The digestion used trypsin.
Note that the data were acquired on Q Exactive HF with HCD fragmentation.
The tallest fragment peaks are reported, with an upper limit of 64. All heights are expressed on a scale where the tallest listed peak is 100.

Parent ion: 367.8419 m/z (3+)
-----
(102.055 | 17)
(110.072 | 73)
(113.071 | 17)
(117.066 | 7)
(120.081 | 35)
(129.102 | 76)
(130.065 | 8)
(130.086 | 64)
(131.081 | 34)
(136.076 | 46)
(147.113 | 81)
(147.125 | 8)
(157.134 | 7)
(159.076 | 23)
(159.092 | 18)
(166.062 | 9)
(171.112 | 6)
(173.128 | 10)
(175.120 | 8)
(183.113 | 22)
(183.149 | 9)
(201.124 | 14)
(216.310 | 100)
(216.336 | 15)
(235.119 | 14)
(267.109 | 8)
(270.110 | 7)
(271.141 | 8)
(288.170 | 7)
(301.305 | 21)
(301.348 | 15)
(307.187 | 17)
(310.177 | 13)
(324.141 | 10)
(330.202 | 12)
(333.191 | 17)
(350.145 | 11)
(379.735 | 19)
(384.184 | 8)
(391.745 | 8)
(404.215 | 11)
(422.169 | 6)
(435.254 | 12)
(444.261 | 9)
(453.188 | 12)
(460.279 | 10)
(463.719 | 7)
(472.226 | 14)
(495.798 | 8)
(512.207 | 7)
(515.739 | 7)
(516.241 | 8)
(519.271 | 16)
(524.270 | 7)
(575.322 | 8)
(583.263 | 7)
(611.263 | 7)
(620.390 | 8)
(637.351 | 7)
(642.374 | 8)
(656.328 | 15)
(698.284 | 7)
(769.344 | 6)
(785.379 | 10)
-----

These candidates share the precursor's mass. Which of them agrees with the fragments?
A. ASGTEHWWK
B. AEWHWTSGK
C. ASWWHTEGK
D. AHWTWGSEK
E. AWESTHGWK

A, i.e. ASGTEHWWK.

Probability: 99%
Peak identities:
y1 147.113
y1-H2O 129.102
imm(H) 110.072
y1-NH3 130.086
a2 131.081
b2 159.076
imm(W) 159.092
imm(E) 102.055
y2 333.191
y3 519.271
y4 656.328
y7++ 472.226
internal EHW 453.188
y5 785.379
y8++ iso1 516.241
y5-H2O++ 384.184
y8++ 515.739
y7-NH3++ 463.719